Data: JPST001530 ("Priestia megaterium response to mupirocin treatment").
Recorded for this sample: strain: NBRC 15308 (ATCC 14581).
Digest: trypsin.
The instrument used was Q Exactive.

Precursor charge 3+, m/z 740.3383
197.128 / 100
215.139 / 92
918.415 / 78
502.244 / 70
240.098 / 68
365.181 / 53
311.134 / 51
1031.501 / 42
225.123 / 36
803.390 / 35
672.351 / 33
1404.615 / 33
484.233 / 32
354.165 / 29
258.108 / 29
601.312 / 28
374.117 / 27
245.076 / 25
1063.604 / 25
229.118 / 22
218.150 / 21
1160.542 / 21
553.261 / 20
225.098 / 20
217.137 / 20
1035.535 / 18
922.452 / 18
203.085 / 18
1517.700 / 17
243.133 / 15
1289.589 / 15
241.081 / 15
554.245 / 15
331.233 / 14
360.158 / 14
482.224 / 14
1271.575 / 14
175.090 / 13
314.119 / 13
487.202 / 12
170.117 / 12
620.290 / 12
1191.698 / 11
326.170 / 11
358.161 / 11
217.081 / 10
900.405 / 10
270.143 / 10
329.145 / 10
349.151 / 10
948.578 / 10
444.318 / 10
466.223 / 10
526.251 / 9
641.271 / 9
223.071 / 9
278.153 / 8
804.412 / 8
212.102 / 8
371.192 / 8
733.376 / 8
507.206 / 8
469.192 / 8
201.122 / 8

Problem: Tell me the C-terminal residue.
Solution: K, lysine.

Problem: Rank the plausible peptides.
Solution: EIEQAMLDEEIDMAVHSMK, probability 99%

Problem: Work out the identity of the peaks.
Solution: 175.090 = AM-CO internal, 201.122 = LD-CO internal, 203.085 = AM internal, 215.139 = a2, 217.081 = DE-CO internal, 225.098 = HS internal, 225.123 = b2-H2O, 229.118 = LD internal, 240.098 = EQ-H2O internal, 243.133 = b2, 245.076 = DE internal, 258.108 = EQ internal, 278.153 = y2, 311.134 = EQA-H2O internal, 329.145 = EQA internal, 354.165 = b3-H2O, 358.161 = LDE internal, 360.158 = MLD internal, 365.181 = y3, 371.192 = IEQ internal, 374.117 = DEE internal, 482.224 = b4-H2O, 484.233 = y4-H2O, 487.202 = LDEE internal, 502.244 = y4, 553.261 = b5-H2O, 554.245 = b5-NH3, 601.312 = y5, 672.351 = y6, 803.390 = y7, 900.405 = y8-H2O, 918.415 = y8, 1031.501 = y9, 1160.542 = y10, 1271.575 = y11-H2O, 1289.589 = y11, 1404.615 = y12, 1517.700 = y13
Apparently also in the isolation window: SSLKDYVEILLAK (2+, m/z 739.93): 218.150 = y2, 331.233 = y3, 444.318 = y4, 922.452 = b8, 948.578 = y8, 1035.535 = b9, 1063.604 = y9, 1191.698 = y10